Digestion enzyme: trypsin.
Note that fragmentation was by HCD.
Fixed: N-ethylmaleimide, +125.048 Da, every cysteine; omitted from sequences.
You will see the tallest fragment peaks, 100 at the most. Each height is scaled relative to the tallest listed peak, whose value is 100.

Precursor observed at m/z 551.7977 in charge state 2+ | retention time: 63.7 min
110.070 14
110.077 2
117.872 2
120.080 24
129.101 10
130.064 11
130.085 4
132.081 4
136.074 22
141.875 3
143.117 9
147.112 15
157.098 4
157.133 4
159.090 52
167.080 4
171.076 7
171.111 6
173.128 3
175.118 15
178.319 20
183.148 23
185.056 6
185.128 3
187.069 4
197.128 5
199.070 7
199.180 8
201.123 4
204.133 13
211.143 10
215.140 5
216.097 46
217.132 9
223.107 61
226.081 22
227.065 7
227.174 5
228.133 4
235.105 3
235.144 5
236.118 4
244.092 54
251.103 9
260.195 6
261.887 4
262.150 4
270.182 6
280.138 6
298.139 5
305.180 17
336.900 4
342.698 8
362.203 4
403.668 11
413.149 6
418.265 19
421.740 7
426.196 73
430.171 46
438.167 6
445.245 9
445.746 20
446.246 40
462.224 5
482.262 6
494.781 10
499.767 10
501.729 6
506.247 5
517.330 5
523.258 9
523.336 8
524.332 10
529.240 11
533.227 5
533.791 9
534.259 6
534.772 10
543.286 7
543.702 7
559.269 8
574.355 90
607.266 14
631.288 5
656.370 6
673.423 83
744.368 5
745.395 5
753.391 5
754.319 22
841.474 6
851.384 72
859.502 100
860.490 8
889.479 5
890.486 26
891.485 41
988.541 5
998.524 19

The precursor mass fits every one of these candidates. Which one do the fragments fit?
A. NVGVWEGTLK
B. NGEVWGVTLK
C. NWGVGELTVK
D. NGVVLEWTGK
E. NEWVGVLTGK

E
b and y ion matches: 7 for A, 5 for B, 3 for C, 5 for D and 13 for E.

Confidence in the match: secure
What each peak is:
* 129.101 = y1-H2O
* 130.085 = y1-NH3
* 147.112 = y1
* 157.098 = int(VG)
* 159.090 = immonium W
* 197.128 = int(LT-H2O)
* 204.133 = y2
* 215.140 = int(LT)
* 216.097 = a2
* 226.081 = b2-H2O
* 227.065 = b2-NH3
* 244.092 = b2
* 270.182 = int(GVL)
* 305.180 = y3
* 413.149 = b3-NH3
* 418.265 = y4
* 421.740 = y8-NH3^2
* 430.171 = b3
* 494.781 = y9^2
* 517.330 = y5
* 529.240 = b4
* 543.286 = precursor-NH3^2
* 574.355 = y6
* 673.423 = y7
* 859.502 = y8
* 988.541 = y9